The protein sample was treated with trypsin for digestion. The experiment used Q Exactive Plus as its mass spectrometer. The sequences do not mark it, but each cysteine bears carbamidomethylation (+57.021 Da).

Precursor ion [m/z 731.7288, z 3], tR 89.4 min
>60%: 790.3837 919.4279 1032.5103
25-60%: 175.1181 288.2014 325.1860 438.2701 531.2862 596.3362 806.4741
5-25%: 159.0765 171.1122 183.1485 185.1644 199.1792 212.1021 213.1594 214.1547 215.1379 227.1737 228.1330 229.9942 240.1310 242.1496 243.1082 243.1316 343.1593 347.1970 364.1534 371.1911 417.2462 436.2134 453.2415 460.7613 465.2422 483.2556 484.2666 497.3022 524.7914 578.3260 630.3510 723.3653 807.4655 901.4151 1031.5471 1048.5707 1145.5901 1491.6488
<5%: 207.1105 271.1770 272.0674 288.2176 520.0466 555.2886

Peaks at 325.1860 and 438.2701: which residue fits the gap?
The difference is 113.0841, which corresponds to leucine or isoleucine (L/I), residue mass 113.0841.

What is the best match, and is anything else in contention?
{"LPNISAPLNQLLECVNELR": "confident, 99%"}

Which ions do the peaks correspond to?
ion	m/z
internal SA	159.0765
y1	175.1181
a2	183.1485
internal LL-CO	199.1792
internal PN	212.1021
internal QL-CO	214.1547
internal LE-CO	215.1379
internal LL	227.1737
internal NI	228.1330
internal QL	242.1496
internal NQ	243.1082
internal LE	243.1316
y2-NH3	271.1770
y2	288.2014
b3	325.1860
internal VNE	343.1593
y3	417.2462
b4	438.2701
internal PLNQ	453.2415
internal PNISA	483.2556
y4	531.2862
b6-H2O	578.3260
b6	596.3362
y5	630.3510
y6	790.3837
b8	806.4741
y7-H2O	901.4151
y7	919.4279
b10-NH3	1031.5471
y8	1032.5103
b10	1048.5707
y9	1145.5901

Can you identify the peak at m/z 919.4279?
The signal at m/z 919.4279 is annotated y7: the last 7 residues (ECVNELR), charge 1+.